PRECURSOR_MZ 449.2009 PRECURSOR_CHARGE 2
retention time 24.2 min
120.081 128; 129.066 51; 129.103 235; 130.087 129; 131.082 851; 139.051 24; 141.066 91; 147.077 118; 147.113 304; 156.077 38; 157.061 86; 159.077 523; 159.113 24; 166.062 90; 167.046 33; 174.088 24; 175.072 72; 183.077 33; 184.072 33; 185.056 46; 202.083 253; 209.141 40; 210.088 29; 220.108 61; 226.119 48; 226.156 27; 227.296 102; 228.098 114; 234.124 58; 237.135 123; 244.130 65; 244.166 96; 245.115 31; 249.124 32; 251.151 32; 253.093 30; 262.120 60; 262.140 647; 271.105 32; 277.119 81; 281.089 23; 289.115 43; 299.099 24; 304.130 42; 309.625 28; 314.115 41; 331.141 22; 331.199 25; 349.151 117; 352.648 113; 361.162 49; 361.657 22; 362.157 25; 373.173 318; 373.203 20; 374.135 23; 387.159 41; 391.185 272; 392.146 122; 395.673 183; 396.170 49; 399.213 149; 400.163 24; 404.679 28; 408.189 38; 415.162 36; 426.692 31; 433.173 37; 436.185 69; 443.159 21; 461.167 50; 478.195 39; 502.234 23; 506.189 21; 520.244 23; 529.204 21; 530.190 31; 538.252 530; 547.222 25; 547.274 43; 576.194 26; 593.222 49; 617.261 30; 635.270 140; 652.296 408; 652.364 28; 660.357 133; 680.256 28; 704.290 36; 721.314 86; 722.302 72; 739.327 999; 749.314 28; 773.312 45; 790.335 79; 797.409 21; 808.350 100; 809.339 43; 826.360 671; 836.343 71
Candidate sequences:
- ASSNFEDK (99%)
Formula: C37H56N10O16
Calculated monoisotopic mass: 896.3876 Da
Precursor error: -0.4 ppm
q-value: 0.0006
Precursor neutral mass: 896.387 Da
Peak assignments: 120.08 imm. F | 129.10 y1-H2O | 130.09 y1-NH3 | 131.08 a2 | 141.07 b2-H2O | 147.08 int(SS-CO) | 147.11 y1 | 157.06 int(SS-H2O) | 159.08 b2 | 174.09 int(SN-CO) | 175.07 int(SS) | 184.07 int(SN-H2O) | 202.08 int(SN) | 228.10 b3-H2O | 234.12 int(NF-CO) | 244.13 y2-H2O | 245.12 y2-NH3 | 249.12 int(FE-CO) | 262.12 int(NF) | 262.14 y2 | 271.11 int(SSN-H2O) | 277.12 int(FE) | 289.12 int(SSN) | 331.14 int(SNF-H2O) | 349.15 int(SNF) | 361.16 y6-H2O++ | 361.66 y6-NH3++ | 373.17 y3-H2O | 374.14 int(FED-H2O) | 391.19 y3 | 392.15 int(FED) | 404.68 y7-H2O++ | 436.19 int(SSNF) | 478.20 int(SNFE) | 506.19 int(NFED) | 520.24 y4-H2O | 538.25 y4 | 635.27 y5-NH3 | 652.30 y5 | 721.31 y6-H2O | 722.30 y6-NH3 | 739.33 y6 | 808.35 y7-H2O | 809.34 y7-NH3 | 826.36 y7

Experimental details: organism=Arabidopsis thaliana. Recorded for this sample: strain: Col-0; material: seedlings, 7-day-old; extract: streptavidin pull-down of biotinylated proteins, on-bead trypsin digest. The protease used was trypsin. Mass spectrometer Orbitrap Exploris 480, fragmentation HCD.